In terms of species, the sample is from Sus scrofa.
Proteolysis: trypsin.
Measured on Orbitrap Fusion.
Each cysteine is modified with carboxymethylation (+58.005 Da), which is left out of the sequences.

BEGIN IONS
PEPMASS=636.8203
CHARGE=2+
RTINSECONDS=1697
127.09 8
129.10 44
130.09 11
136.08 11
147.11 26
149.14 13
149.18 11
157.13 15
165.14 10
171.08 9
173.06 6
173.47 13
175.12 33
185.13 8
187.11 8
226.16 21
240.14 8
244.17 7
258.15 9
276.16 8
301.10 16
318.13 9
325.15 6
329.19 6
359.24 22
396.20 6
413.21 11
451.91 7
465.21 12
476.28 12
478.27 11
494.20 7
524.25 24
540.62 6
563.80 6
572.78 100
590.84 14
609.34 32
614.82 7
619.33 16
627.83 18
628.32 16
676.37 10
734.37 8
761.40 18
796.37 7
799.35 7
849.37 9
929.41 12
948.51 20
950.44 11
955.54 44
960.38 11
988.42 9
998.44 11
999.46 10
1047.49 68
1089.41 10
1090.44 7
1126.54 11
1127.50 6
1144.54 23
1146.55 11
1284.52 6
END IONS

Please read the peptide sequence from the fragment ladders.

The precursor at m/z 636.8203, charge 2+, has a neutral mass of 1271.626 Da.

y series, read from the C-terminus, beginning at water plus a proton (19.018):
y1 147.11: +128.09 = K
y2 276.16: +129.05 = E
y4 476.28: +200.12 = a gap, perhaps L/I + S, or T + V
y6 734.37: +258.09 = tentatively E + E
y8 950.44: +216.07 = a gap, perhaps D + T, or E + S
y9 1047.49: +97.05 = P
y10 1144.54: +97.05 = P
Last y ion to whole peptide (MH+): 128.09 = K

Here is the b series, read from the N-terminus and starting from a proton (1.007):
b2 226.16: +225.15 = a gap, perhaps K + P
b(n) 1126.54: +900.38 = a stretch of undetermined residues
From the final b ion to the full peptide (MH+, water subtracted): 128.08 = K

From these steps alone: KPP[216.07][258.09][200.12]EK.

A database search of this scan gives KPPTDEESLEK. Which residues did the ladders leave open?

216.07: TD, 216.075 by calculation
258.09: EE, 258.085 by calculation
200.12: SL, 200.116 by calculation
The whole peptide comes to 1271.625 Da, against 1271.626 measured.

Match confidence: confident
Matched peaks: y10²⁺ (572.78), y9 (1047.49), y1-H2O (129.10), y1 (147.11), y9²⁺ (524.25), y10 (1144.54), b2 (226.16), parent-H2O²⁺ (627.83), parent-NH3²⁺ (628.32), y4 (476.28), y8 (950.44), b10 (1126.54), y1-NH3 (130.09), y2-H2O (258.15), y6 (734.37), y2 (276.16)